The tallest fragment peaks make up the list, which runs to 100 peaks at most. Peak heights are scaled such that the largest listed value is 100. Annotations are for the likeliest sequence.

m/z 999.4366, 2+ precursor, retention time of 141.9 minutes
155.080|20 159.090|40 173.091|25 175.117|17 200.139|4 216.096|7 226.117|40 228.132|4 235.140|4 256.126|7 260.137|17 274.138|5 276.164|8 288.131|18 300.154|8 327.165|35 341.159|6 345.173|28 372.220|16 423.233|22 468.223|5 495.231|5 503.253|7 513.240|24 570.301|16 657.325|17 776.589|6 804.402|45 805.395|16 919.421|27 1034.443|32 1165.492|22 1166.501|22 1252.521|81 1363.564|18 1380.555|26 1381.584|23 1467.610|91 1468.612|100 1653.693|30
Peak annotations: 175.117 -> y1; 276.164 -> y2; 423.233 -> y3; 570.301 -> y4; 657.325 -> y5; 804.402 -> y6; 919.421 -> y7; 1034.443 -> y8; 1165.492 -> y9; 1252.521 -> y10; 1467.610 -> y12; 1653.693 -> y13; 173.091 -> b2; 345.173 -> b4; 1363.564 -> y11-NH3; 155.080 -> b2-H2O; 226.117 -> b3-H2O; 327.165 -> b4-H2O; 513.240 -> b5-H2O; 216.096 -> internal SQ; 256.126 -> internal TAT-H2O; 260.137 -> internal TW-CO; 274.138 -> internal TAT; 288.131 -> internal TW; 159.090 -> Imm-W; 1166.501 -> y9 isotope; 1468.612 -> y12 isotope
Rank 1: ATATWSQSMDDFSFFTR (0.99)
Modified residues: none
Formula: C89H124N22O29S
Precursor error: -1.9 ppm
Explained intensity: 86%
Bond coverage: 13 of 16
Observed mass: 1996.859 Da
Order not fixed by the main ion series: A1-T2, A3-T4, S6-Q7

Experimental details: Digested with trypsin. Spectra from Q Exactive.